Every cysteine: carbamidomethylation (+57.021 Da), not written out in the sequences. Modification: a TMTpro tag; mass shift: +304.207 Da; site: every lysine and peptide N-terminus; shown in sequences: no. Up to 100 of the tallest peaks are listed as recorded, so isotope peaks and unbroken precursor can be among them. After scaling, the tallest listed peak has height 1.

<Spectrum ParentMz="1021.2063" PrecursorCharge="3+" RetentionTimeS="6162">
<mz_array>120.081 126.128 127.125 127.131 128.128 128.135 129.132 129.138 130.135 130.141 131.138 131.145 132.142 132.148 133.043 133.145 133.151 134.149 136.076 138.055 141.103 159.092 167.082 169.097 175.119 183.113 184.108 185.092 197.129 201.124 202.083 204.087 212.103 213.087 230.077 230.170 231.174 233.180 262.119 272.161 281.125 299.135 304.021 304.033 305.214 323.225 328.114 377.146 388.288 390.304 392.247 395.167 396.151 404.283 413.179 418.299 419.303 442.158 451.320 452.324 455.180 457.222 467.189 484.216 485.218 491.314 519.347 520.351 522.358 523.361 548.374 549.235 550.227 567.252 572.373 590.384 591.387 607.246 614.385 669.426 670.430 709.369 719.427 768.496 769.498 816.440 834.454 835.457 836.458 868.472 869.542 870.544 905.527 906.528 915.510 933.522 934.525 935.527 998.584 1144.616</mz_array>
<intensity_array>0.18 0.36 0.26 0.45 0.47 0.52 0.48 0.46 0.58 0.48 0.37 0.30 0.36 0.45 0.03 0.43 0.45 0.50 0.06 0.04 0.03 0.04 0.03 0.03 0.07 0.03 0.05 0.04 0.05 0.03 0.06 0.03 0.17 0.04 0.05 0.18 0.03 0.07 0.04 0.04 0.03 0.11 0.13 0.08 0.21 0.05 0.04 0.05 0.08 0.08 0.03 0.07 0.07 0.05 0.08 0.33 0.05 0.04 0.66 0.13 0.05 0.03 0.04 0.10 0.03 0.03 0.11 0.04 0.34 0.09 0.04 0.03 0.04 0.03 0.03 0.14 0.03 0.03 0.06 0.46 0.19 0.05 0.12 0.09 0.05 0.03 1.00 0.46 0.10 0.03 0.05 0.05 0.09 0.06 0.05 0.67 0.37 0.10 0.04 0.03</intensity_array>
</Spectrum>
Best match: LTAEDVPNSNATGLFNDETVFAK
Reliability: firm
Competing matches: none in contention
Mods: only the fixed ones; Formula: C123[13C]14H215N29[15N]4O45; Error: +2.3 ppm; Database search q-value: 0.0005; Cleavage: one end was not made by the enzyme
Marked peaks:
| m/z | ion |
|---|---|
| 834.454 | b5 |
| 933.522 | b6 |
| 451.320 | y1 |
| 130.135 | tag reporter |
| 128.135 | tag reporter |
| 134.149 | tag reporter |
| 129.132 | tag reporter |
| 130.141 | tag reporter |
| 128.128 | tag reporter |
| 669.426 | y3 |
| 129.138 | tag reporter |
| 835.457 | b5 isotope |
| 132.148 | tag reporter |
| 133.151 | tag reporter |
| 127.131 | tag reporter |
| 133.145 | tag reporter |
| 934.525 | b6 isotope |
| 131.138 | tag reporter |
| 132.142 | tag reporter |
| 126.128 | tag reporter |
| 522.358 | y2 |
| 418.299 | b1 |
| 131.145 | tag reporter |
| 127.125 | tag reporter |
| 305.214 | intact tag |
| 670.430 | y3 isotope |
| 120.081 | immonium F |
| 212.103 | int(PN) |
| 590.384 | b3 |
| 452.324 | y1 isotope |
| 719.427 | b4 |
| 299.135 | int(PNS) |
| 519.347 | b2 |
| 484.216 | int(PNSNA) |
| 935.527 | b6 2nd isotope |
| 836.458 | b5 2nd isotope |
| 523.361 | y2 isotope |
| 768.496 | y4 |
| 905.527 | a6 |
| 413.179 | int(PNSN) |
| 390.304 | a1 |
| 906.528 | a6 isotope |
| 202.083 | int(NS) |
| 419.303 | b1 isotope |
| 377.146 | int(FND) |
| 184.108 | int(PN-CO) |
| 230.077 | int(ND) |
| 769.498 | y4 isotope |
| 915.510 | b6-H2O |
| 870.544 | y5 isotope |
| 869.542 | y5 |
| 197.129 | int(VP) |
| 520.351 | b2 isotope |
| 272.161 | int(TGL) |
| 998.584 | y6 |
| 262.119 | int(FN) |
| 591.387 | b3 isotope |
| 572.373 | b3-H2O |
| 281.125 | int(PNS-H2O) |
| 485.218 | int(PNSNA) isotope |
| 816.440 | b5-H2O |
| 183.113 | int(TV-H2O) |
| 1144.616 | b8 |
| 201.124 | int(TV) |

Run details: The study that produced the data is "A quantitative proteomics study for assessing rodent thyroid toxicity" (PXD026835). Origin (species): Rattus norvegicus. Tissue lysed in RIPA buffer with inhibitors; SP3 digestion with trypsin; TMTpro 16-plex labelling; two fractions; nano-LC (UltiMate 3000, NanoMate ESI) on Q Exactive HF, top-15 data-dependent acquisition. Sample details: strain: Wistar (RjHan:WI), male; material: liver; fraction: 2. The peptides come from proteins digested with trypsin. Acquisition: HCD on Q Exactive HF.